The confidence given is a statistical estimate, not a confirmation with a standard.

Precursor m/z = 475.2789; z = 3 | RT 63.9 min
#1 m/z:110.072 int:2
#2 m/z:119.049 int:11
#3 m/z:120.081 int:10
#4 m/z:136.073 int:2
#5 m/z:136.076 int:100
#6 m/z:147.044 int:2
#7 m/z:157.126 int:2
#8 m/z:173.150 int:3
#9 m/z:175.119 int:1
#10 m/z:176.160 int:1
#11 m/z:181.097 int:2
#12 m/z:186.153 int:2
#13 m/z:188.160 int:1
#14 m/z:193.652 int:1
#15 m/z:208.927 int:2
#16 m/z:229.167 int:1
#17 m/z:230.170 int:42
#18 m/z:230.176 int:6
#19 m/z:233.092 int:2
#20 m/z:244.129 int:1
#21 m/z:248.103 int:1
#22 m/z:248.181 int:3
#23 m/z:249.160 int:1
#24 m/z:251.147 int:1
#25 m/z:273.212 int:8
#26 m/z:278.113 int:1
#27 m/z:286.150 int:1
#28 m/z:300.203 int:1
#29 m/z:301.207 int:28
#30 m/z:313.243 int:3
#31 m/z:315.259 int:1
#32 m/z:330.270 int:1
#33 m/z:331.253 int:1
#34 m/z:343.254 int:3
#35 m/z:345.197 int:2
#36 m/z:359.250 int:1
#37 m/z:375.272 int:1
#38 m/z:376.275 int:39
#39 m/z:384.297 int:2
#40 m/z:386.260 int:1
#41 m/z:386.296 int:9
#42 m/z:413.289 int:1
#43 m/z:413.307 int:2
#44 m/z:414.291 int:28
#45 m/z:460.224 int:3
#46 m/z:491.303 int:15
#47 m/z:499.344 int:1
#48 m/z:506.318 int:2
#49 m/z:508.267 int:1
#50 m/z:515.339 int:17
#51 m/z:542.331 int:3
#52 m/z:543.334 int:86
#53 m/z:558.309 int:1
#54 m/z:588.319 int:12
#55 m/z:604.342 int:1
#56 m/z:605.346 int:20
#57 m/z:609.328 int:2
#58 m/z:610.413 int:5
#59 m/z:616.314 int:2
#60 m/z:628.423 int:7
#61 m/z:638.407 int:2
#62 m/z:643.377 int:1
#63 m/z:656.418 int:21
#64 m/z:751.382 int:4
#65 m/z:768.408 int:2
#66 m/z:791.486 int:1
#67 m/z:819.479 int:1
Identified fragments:
- 376.275: y1 +K[TMT6plex]
- 491.303: y2 +D
- 605.346: y3 +N
- 768.408: y4 +Y
- 301.207: b1 +[TMT6plex]-A
- 414.291: b2 +I
- 543.334: b3 +E
- 656.418: b4 +L
- 819.479: b5 +Y
- 359.250: y1-NH3
- 588.319: y3-NH3
- 751.382: y4-NH3
- 638.407: b4-H2O
- 273.212: a1
- 386.296: a2
- 515.339: a3
- 628.423: a4
- 791.486: a5
- 278.113: int(YN)
- 136.076: imm. Y
- 230.170: cleaved tag
Interpretation: [TMT6plex]-AIELYNDK[TMT6plex]
Probability: 0.99
Next best: -
Modified residues: a TMT 6/10/11-plex tag on the N-terminus and a TMT 6/10/11-plex tag on K8
Chemical formula: C59[13C]8H108N12[15N]2O19
Calculated mass: 1422.8124 Da
Precursor error: +1.7 ppm
Matched intensity: 81%
Bond coverage: 7 of 7
Organism: Homo sapiens
Observed mass: 1422.815 Da
Order taken from the database: none

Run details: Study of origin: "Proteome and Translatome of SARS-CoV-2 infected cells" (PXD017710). The sample under study is from Homo sapiens. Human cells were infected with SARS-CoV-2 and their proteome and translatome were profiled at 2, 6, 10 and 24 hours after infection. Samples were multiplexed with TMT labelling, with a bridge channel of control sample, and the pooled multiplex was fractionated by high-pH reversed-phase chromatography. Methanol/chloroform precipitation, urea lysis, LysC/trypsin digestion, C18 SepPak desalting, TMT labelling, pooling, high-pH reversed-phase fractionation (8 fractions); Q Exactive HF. The digest was prepared with trypsin. Data were collected with HCD fragmentation on Q Exactive HF.